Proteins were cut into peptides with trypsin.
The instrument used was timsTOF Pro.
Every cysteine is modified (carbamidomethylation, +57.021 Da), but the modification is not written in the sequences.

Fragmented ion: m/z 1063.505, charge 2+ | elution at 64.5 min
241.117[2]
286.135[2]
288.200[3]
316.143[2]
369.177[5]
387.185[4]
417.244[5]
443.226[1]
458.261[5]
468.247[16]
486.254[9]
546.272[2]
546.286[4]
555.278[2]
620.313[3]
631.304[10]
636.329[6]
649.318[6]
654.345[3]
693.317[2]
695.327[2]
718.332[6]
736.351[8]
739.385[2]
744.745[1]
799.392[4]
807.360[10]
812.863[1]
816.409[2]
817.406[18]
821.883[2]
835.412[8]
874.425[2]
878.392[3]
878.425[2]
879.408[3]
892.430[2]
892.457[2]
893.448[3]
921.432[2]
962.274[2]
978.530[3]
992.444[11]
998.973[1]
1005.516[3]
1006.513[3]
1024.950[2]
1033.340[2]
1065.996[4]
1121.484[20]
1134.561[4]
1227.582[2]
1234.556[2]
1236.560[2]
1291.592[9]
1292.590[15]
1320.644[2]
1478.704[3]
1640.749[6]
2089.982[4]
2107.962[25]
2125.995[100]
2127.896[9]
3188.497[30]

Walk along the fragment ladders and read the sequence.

Precursor m/z 1063.505 at 2+ works out to 2124.995 Da neutral mass.

For the y series, read from the C-terminus and start from water plus a proton (19.018):
y2 288.200: +269.182 = a gap that may be L/I + R (this step gives no order)
y3 417.244: +129.044 = E
y4 546.286: +129.042 = E
y5 693.317: +147.031 = M(+15.99)
y6 807.360: +114.043 = N
y7 878.392: +71.032 = A
y8 992.444: +114.052 = N
y9 1121.484: +129.040 = E
y10 1234.556: +113.072 = L/I
y11 1291.592: +57.036 = G
y(n) 1640.749: +349.157 = a gap that may be W + Y (this step gives no order)
End of the y ladder to MH+: 485.25 = a gap, not read here

b ladder from the N-terminus, baseline proton = 1.007:
b(n) 286.135: +285.128 = a gap that may be E + R (this step gives no order)
b(n) 387.185: +101.050 = T
b(n) 486.254: +99.069 = V
b(n) 649.318: +163.064 = Y
b(n) 736.351: +87.033 = S
b(n) 835.412: +99.061 = V
b(n) 892.430: +57.018 = G
b(n) 1005.516: +113.086 = L/I
b(n) 1134.561: +129.045 = E

Partial sequence: [285.128]TVYSVGLENANM[Oxidation]EE[269.182]. L = Leu or Ile.

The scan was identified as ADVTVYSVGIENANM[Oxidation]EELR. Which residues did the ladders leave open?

ADV accounts for the 285.128 gap (calc. 285.132).
LR accounts for the 269.182 gap (calc. 269.185).
The peptide's calculated mass is 2125.000 Da.

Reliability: 0.99
Labelled peaks:
- y2, 288.200
- y3, 417.244
- y4, 546.286
- y5, 693.317
- y6, 807.360
- y7, 878.392
- y8, 992.444
- y9, 1121.484
- y10, 1234.556
- y11, 1291.592
- y14, 1640.749
- b3, 286.135
- b4, 387.185
- b5, 486.254
- b6, 649.318
- b7, 736.351
- b8, 835.412
- b9, 892.430
- b10, 1005.516
- b11, 1134.561
- y11-CH4SO, 1227.582
- b4-H2O, 369.177
- b5-H2O, 468.247
- b6-H2O, 631.304
- b7-H2O, 718.332
- b8-H2O, 817.406
- b9-H2O, 874.425
- a5, 458.261
- precursor, 2125.995
- b10 isotope, 1006.513